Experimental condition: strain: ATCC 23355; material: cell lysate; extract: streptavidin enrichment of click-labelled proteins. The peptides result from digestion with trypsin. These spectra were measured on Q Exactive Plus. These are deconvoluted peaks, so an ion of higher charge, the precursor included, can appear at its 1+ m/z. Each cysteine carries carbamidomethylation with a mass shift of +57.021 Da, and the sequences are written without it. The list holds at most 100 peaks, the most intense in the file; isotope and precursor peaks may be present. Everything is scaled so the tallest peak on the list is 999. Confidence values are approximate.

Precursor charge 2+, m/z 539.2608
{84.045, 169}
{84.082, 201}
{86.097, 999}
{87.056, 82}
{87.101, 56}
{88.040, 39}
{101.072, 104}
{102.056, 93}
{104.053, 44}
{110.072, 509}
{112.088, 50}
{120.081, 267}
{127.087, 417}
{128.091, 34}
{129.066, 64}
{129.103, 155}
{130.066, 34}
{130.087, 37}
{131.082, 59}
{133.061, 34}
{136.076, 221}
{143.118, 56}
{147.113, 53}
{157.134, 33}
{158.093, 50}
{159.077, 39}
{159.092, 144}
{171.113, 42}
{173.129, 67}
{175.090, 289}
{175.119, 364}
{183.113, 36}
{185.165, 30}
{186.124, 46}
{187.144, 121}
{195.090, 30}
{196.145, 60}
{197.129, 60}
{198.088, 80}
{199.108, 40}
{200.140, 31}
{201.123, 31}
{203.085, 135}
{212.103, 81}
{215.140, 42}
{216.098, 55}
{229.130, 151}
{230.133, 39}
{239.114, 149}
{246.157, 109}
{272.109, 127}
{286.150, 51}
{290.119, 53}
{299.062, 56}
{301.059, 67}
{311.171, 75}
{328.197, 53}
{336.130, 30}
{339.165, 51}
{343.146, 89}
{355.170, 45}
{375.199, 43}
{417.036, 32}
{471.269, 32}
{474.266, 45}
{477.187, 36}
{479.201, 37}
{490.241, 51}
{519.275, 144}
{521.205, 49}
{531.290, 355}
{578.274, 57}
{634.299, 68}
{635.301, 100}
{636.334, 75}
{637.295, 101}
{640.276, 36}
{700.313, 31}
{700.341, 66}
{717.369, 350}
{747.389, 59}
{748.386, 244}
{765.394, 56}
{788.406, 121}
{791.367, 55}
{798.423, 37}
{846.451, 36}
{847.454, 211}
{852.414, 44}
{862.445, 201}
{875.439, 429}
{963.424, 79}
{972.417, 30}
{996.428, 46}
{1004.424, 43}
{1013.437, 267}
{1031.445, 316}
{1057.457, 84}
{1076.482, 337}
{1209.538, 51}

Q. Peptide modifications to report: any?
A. No.

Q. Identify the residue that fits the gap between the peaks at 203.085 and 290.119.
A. The gap is 87.034, which matches serine (S), residue mass 87.032.

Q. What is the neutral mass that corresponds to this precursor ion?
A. With 1.00728 as the proton mass, (m/z − 1.00728) × 2 = 1076.507 Da.

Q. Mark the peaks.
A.
84.05 → imm(E-18)
102.06 → imm(E)
104.05 → imm(M)
112.09 → imm(R-17)
158.09 → y1-17
159.09 → imm(W)
175.09 → a2
175.12 → y1
203.09 → b2
229.13 → y2-17
230.13 → y2-17 iso1
246.16 → y2
272.11 → b3-18
290.12 → b3
343.15 → b4-18
375.20 → y3
474.27 → y4
531.29 → y5
700.34 → y6-17
717.37 → y6
788.41 → y7
875.44 → y8

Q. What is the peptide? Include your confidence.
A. AMSAWGVEAR 99%

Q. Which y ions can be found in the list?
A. y1, y2, y3, y4, y5, y6, y7 and y8.